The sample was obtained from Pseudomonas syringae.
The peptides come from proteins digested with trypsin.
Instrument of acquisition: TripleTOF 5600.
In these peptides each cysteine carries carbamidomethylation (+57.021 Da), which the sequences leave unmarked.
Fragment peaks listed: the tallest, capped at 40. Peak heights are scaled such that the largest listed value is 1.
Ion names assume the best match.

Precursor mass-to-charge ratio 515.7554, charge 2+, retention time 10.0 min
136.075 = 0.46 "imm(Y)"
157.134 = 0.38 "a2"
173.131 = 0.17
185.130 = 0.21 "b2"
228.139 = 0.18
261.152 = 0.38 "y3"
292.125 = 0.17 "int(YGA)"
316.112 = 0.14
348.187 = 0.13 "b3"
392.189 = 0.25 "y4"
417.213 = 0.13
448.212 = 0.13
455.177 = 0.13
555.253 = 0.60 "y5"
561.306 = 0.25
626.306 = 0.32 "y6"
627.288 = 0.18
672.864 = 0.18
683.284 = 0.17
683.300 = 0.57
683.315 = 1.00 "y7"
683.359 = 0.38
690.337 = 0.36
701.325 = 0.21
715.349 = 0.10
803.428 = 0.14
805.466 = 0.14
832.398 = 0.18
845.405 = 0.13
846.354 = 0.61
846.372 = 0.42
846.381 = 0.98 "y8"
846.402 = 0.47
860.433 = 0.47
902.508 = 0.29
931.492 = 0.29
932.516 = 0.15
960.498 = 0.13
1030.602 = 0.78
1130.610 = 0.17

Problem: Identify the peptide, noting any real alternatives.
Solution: ALYGAYMGGK
Confidence: very high, 99%
Other possibilities: nothing close

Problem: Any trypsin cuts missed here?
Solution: None were missed.

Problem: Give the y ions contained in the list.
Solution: y3, y4, y5, y6, y7 and y8.